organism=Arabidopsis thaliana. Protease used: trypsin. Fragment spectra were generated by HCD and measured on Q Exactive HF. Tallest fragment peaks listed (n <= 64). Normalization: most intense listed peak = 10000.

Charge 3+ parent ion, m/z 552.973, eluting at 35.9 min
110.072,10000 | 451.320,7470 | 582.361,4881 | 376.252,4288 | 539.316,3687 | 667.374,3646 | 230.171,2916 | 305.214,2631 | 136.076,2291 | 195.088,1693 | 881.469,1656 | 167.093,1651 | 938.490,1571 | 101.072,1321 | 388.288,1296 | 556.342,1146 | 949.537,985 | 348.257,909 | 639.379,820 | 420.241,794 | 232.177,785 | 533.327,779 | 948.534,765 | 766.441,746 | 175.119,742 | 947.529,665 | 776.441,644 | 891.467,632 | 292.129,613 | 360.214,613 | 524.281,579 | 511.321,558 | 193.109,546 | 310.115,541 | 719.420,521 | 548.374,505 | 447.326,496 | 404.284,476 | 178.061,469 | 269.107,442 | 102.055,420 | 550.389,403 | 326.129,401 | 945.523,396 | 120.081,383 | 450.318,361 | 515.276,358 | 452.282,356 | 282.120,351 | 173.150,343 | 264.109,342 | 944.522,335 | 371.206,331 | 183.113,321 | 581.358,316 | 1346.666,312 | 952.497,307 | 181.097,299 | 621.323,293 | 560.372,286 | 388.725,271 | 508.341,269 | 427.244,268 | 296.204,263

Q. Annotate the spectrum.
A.
immonium Q	101.072
immonium H	110.072
immonium Y	136.076
int. GH-CO	167.093
int. GH	195.088
int. HM	269.107
int. YQ	292.129
tag ion	305.214
int. N[Deamidated]GH	310.115
int. GHM	326.129
a1	348.257
y3^2	360.214
b1	376.252
y4^2	388.725
y1	451.320
a2	511.321
b2	539.316
y2	582.361
a3	639.379
b3	667.374
y3	719.420
b4	766.441
y4	776.441
b5	881.469
y5	891.467
b6	938.490

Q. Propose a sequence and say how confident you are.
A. [TMTpro]-AYQVN[Deamidated]GHMK[TMTpro] 0.99

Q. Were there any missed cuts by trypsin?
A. Zero missed sites.